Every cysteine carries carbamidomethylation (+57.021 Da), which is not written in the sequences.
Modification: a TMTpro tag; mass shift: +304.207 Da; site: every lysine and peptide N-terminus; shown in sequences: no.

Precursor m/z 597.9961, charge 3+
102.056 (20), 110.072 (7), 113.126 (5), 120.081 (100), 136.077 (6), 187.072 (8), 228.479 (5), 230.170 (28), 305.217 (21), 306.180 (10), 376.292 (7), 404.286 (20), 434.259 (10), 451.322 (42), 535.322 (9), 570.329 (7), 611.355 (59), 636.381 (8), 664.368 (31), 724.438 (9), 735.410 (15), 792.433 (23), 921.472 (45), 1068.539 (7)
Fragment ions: imm. E 102.056 | imm. F 120.081 | internal GE 187.072 | cleaved tag 305.217 | y2(2+) 306.180 | a1 376.292 | b1 404.286 | y1 451.322 | b2 535.322 | y2 611.355 | a3 636.381 | b3 664.368 | y3 724.438 | b4 735.410 | b5 792.433 | b6 921.472 | b7 1068.539
Possible identities:
1. VMEAGEFICK (0.99)
Modified residues: only the fixed ones | Chemical formula: C67[13C]14H132N14[15N]4O22S2 | Monoisotopic mass: 1790.9556 Da | Mass error: +6.1 ppm | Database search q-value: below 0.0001 | Protein match: 3-hydroxy-3-methylglutaryl-CoA lyase, cytoplasmic (Hmgcll1, Q8JZS7) | Neutral mass: 1790.966 Da | Order taken from the database: none

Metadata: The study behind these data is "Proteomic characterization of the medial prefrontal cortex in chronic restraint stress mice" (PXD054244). Material from Mus musculus was analysed. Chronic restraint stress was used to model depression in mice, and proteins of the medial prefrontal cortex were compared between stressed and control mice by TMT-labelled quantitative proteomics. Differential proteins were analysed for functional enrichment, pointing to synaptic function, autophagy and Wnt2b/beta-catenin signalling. The proteins had been digested by trypsin. Acquisition instrument: Orbitrap Fusion Lumos.